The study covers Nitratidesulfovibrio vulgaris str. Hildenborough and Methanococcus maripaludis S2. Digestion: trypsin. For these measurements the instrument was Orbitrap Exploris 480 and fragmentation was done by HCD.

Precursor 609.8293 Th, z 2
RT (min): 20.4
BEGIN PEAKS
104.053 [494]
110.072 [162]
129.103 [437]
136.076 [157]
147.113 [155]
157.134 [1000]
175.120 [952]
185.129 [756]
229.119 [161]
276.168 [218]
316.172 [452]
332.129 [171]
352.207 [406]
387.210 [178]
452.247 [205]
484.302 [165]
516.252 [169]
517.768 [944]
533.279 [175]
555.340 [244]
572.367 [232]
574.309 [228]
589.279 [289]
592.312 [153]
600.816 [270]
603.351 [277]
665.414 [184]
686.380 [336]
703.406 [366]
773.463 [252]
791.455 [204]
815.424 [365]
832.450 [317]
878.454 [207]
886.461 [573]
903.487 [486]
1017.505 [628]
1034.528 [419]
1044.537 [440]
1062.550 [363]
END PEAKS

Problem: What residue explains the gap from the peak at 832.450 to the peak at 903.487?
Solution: Difference 71.037, in line with alanine (A) (residue mass 71.037).

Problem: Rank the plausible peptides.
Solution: AIMAEMAAVRR, probability 0.99

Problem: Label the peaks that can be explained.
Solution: 104.053 [immonium M], 157.134 [a2], 175.120 [y1], 185.129 [b2], 316.172 [b3], 332.129 [internal MAE], 352.207 [y6(2+)], 387.210 [b4], 452.247 [y8(2+)], 484.302 [y4-NH3], 516.252 [b5], 517.768 [y9(2+)], 555.340 [y5-NH3], 572.367 [y5], 574.309 [y10(2+)], 686.380 [y6-NH3], 703.406 [y6], 815.424 [y7-NH3], 832.450 [y7], 886.461 [y8-NH3], 903.487 [y8], 1017.505 [y9-NH3], 1034.528 [y9], 1044.537 [b10]

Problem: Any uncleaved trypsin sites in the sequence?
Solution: 1 found, after R10.